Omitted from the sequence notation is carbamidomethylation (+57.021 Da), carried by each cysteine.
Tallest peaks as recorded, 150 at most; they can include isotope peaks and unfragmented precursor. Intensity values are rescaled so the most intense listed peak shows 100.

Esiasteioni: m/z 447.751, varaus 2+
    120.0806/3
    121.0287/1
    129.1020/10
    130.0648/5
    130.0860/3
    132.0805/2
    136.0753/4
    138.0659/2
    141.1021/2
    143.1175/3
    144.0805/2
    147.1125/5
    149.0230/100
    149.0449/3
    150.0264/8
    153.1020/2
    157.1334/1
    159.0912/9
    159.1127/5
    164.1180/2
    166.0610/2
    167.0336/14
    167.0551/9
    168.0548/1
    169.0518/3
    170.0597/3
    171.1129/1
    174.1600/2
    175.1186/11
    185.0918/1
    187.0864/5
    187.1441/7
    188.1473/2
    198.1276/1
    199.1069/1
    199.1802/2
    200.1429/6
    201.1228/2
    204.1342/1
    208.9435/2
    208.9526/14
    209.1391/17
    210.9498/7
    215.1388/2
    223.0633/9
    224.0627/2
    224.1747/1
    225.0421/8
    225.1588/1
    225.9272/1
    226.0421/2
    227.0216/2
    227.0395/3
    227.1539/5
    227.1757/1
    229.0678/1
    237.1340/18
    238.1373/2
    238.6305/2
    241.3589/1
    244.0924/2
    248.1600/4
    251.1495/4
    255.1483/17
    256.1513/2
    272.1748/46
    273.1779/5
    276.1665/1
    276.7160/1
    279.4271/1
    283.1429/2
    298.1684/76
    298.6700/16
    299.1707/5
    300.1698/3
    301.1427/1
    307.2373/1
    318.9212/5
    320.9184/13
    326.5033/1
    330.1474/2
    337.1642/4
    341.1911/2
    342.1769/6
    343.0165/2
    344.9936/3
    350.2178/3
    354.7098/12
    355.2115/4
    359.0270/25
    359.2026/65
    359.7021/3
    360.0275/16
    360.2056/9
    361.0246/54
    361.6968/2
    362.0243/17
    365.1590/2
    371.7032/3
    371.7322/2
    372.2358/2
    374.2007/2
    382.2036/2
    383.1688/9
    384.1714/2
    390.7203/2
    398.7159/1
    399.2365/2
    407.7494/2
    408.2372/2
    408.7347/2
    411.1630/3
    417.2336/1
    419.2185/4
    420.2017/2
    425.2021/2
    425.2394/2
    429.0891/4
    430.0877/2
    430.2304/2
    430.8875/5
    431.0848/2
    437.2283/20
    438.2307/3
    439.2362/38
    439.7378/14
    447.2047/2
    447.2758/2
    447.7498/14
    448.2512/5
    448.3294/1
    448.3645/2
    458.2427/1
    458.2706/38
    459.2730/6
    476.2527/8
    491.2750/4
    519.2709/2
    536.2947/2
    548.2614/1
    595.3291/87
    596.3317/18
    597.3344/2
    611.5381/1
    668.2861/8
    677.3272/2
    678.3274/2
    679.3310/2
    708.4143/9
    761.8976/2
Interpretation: WIHVPSR
ID confidence: 99%
Modified residues: none
Chemical formula: C42H63N13O9
Calculated mass: 893.4872 Da
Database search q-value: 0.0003
From protein: Sbp1p (SBP1, Q5ANP6)
Protein positions: 194-200
Taxon: Candida albicans
Measured neutral mass: 893.487 Da
What each peak is:
- immonium W, 159.0912
- y1, 175.1186
- internal PS, 185.0918
- internal HV-CO, 209.1391
- internal HV, 237.1340
- internal HV iso1, 238.1373
- internal IH, 251.1495
- a2, 272.1748
- a2 iso1, 273.1779
- y5(2+), 298.1684
- y5(2+) iso1, 298.6700
- y5(2+) iso2, 299.1707
- b2, 300.1698
- y3-H2O, 341.1911
- y3-NH3, 342.1769
- internal IHV, 350.2178
- y6(2+), 354.7098
- y6(2+) iso1, 355.2115
- y3, 359.2026
- y3 iso1, 360.2056
- b3-H2O, 419.2185
- b3, 437.2283
- b3 iso1, 438.2307
- precursor-NH3(2+), 439.2362
- precursor-NH3(2+) iso1, 439.7378
- precursor(2+), 447.7498
- precursor(2+) iso1, 448.2512
- y4, 458.2706
- y4 iso1, 459.2730
- b4, 536.2947
- y5, 595.3291
- y5 iso1, 596.3317
- y5 iso2, 597.3344
- y6, 708.4143

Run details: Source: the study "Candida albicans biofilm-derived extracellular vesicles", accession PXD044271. Taxon: Candida albicans. Conditions of this sample: strain: SC5314; material: biofilm-derived extracellular vesicles; medium: RPMI 1640 with HEPES; time: 48 h biofilm growth. Digestion of the proteins employed trypsin. The instrument used was Q Exactive HF.